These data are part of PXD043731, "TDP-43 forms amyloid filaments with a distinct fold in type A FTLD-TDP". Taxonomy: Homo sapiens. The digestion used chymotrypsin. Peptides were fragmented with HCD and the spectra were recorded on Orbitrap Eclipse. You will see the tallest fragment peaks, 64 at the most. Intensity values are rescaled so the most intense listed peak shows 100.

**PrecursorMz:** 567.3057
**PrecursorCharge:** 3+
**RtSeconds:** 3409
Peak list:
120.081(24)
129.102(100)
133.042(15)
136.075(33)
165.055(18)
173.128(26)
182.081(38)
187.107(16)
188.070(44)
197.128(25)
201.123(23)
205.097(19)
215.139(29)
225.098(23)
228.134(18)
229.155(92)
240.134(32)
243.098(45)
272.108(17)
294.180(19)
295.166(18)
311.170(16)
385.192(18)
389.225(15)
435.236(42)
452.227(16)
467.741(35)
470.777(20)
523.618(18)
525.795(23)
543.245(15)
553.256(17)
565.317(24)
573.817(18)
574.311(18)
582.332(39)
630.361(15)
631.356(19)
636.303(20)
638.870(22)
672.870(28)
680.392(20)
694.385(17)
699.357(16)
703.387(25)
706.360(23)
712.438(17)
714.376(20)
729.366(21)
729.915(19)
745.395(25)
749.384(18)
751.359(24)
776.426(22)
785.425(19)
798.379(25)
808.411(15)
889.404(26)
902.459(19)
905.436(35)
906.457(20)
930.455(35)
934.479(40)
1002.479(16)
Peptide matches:
* [+42.0106]-AELNTHVNVKEKIY	fairly confident, 90%
Modifications: acetylation on the N-terminus | Formula: C76H122N20O24 | Theoretical neutral mass: 1698.8941 Da | Precursor mass error: +0.7 ppm | Intensity explained: 17% | Cleavages seen: 6 of 13 | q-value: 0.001 | Protein match: SPATS2-like protein (SPATS2L, Q9NUQ6) | Location: 2-15 | Order not fixed by the main ion series: A1-E2, N4-T5, H6-V9, K10-K12
Ions assigned:
136.08: Imm-Y
182.08: y1
243.10: b2
295.17: y2
452.23: b8-H2O 2+
553.26: b5-H2O
565.32: y9 2+
672.87: y11 2+
680.39: y5
703.39: b12 2+
785.43: y13-NH3 2+